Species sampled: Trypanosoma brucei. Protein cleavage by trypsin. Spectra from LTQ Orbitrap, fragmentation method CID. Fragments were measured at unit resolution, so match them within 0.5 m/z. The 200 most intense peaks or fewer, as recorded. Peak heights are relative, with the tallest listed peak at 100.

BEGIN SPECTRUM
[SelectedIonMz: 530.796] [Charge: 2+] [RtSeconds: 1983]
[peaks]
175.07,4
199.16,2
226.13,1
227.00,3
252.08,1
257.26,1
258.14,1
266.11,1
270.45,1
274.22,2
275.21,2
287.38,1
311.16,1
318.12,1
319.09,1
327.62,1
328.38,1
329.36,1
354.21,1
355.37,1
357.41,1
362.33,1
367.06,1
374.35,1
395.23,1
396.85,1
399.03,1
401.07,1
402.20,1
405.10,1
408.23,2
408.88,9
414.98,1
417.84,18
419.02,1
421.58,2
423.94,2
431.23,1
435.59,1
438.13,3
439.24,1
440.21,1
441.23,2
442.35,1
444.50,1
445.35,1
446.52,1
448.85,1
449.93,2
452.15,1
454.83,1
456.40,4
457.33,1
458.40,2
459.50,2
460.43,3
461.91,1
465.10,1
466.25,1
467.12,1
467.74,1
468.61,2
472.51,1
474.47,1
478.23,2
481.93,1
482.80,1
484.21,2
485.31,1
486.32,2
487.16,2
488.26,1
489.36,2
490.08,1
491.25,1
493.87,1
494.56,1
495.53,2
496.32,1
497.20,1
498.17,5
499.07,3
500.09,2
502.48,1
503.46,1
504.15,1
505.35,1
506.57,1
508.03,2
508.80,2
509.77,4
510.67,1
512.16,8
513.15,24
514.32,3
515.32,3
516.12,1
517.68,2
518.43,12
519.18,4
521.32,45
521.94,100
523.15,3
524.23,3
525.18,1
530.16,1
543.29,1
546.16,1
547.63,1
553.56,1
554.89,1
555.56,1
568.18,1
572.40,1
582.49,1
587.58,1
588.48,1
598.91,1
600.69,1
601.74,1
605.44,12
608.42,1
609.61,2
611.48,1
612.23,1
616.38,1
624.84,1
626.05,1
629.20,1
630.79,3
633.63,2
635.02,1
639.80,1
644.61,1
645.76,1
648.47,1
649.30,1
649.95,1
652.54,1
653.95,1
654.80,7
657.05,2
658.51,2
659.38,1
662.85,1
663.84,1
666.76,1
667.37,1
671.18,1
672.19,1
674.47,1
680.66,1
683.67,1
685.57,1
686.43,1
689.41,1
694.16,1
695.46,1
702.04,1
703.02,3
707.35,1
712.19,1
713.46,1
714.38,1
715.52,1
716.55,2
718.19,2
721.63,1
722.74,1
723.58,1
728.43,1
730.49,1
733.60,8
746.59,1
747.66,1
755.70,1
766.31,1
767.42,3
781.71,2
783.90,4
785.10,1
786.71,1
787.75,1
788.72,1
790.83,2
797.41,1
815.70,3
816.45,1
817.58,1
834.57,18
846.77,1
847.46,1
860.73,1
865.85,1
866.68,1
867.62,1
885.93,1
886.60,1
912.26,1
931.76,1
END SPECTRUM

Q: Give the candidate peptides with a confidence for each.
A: LLTQSPM[+15.9949]VR
Reliability: secure

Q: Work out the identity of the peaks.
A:
- y7-H2O++, 408.88
- y7++, 417.84
- b4, 456.40
- b4 iso1, 457.33
- y4, 518.43
- precursor-H2O++, 521.94
- y5, 605.44
- y6, 733.60
- y7, 834.57

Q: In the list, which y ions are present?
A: y4, y5, y6 and y7.